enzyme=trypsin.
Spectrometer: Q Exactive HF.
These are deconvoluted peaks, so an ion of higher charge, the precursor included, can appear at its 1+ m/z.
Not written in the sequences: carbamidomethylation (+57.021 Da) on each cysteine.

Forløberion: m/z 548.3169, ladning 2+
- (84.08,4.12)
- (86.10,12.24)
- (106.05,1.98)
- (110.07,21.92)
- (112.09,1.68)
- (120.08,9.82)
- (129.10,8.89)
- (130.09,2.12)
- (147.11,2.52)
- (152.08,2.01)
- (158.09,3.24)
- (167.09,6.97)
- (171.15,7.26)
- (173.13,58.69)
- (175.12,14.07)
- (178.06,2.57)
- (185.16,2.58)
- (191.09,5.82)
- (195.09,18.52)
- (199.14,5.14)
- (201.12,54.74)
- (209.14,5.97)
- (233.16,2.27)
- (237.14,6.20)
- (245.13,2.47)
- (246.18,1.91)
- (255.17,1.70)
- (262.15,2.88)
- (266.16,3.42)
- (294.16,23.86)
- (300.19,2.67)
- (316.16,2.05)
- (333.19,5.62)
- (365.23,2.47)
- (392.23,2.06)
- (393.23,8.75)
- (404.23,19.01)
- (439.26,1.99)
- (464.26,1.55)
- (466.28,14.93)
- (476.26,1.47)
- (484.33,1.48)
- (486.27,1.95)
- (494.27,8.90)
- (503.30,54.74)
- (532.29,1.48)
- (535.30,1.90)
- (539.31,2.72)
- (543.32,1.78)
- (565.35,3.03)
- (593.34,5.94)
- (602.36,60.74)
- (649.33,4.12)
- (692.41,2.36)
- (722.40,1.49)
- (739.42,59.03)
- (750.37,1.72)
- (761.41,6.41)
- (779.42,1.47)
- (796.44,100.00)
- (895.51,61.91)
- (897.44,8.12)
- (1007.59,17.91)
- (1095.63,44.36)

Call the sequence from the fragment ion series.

Precursor record: m/z 548.3169 | charge 2+ | neutral mass 1094.619 Da.

With water plus a proton (19.018) as the starting point, the y ladder from the C-terminus reads:
y1 175.12: +156.10 = R
y2 262.15: +87.03 = S
y3 333.19: +71.04 = A
y4 404.23: +71.04 = A
y5 503.30: +99.07 = V
y6 602.36: +99.06 = V
y7 739.42: +137.06 = H
y8 796.44: +57.02 = G
y9 895.51: +99.07 = V
Interval from the last y ion to the full peptide (MH+): 200.12 = a gap, perhaps L/I + S, or T + V

Stepping through the b ions from the N-terminus, beginning from a proton (1.007):
b2 201.12: +200.11 = a gap, perhaps L/I + S, or T + V
b3 300.19: +99.07 = V
b5 494.27: +194.08 = a gap, perhaps G + H
b6 593.34: +99.07 = V
b7 692.41: +99.07 = V

These steps get as far as {200.11}VGHVVAASR, leaving the gaps open.

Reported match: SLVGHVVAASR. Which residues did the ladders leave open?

200.11 = SL (calculated 200.116)
The whole peptide comes to 1094.620 Da, against 1094.619 measured.

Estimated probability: 0.99
Marked peaks: 86.10 imm(L/I), 110.07 imm(H), 112.09 imm(R-NH3), 158.09 y1-NH3, 167.09 int. GH-CO, 171.15 int. VV-CO, 173.13 a2, 175.12 y1, 195.09 int. GH, 199.14 int. VV, 201.12 b2, 209.14 int. HV-CO, 237.14 int. HV, 245.13 y2-NH3, 262.15 y2, 294.16 int. VGH, 300.19 b3, 316.16 y3-NH3, 333.19 y3, 393.23 int. VGHV, 404.23 y4, 439.26 y9-H2O^2, 466.28 a5, 476.26 b5-H2O, 486.27 y5-NH3, 494.27 b5, 503.30 y5, 539.31 parent-H2O^2, 565.35 a6, 593.34 b6, 602.36 y6, 692.41 b7, 722.40 y7-NH3, 739.42 y7, 779.42 y8-NH3, 796.44 y8, 895.51 y9, 1095.63 parent